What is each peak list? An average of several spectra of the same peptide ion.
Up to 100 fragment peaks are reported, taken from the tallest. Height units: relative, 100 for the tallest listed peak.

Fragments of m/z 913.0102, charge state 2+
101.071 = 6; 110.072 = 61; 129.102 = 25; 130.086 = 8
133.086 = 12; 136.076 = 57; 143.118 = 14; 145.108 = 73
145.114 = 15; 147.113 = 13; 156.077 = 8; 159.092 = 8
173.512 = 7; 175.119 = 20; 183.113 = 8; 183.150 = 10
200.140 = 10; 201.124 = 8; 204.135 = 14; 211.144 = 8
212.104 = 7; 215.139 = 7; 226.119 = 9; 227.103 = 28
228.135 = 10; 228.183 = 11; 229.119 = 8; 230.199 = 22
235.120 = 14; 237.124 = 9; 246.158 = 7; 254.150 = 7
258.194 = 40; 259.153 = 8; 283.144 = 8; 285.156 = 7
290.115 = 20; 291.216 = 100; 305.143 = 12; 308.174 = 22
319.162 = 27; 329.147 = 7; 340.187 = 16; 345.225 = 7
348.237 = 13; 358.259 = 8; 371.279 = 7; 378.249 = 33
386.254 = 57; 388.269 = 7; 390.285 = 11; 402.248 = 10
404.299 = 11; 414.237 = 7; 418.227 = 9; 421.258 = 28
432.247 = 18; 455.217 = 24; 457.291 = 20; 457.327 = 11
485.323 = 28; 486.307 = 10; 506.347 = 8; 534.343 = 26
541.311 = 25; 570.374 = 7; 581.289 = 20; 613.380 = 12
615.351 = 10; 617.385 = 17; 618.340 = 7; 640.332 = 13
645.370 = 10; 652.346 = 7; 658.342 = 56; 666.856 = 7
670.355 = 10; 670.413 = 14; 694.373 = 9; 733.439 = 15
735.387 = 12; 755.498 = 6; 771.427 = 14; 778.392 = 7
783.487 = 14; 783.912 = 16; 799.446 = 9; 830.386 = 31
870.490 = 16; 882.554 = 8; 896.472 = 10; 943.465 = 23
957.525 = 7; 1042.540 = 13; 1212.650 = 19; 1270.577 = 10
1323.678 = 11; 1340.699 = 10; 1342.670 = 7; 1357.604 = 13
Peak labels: 291.216 -> y1 +K(+144.10) | 378.249 -> y2 +S | 541.311 -> y3 +Y | 670.355 -> y4 +E | 830.386 -> y5 +C(+57.02) | 943.465 -> y6 +I | 1042.540 -> y7 +V | 1212.650 -> y9 +GL | 1340.699 -> y10 +Q | 258.194 -> b1 +(+144.10)-I | 386.254 -> b2 +Q | 485.323 -> b3 +V | 613.380 -> b4 +Q | 783.487 -> b6 +GL | 882.554 -> b7 +V | 652.346 -> y4-H2O | 1323.678 -> y10-NH3 | 230.199 -> a1 | 358.259 -> a2 | 457.327 -> a3 | 755.498 -> a6 | 285.156 -> int. VQG | 101.071 -> imm(Q) | 136.076 -> imm(Y) | 145.108 -> tag ion
Putative peptide: (+144.10)-IQVQGLVIC(+57.02)EYSK(+144.10) (secure)
Modified residues: an iTRAQ 4-plex tag on the N-terminus, carbamidomethylation on C9 and an iTRAQ 4-plex tag on K13 | Chemical formula: C76[13C]6H137N19[15N]2O23S

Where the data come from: In terms of species, the sample is from Plasmodium falciparum. Fragmentation by HCD.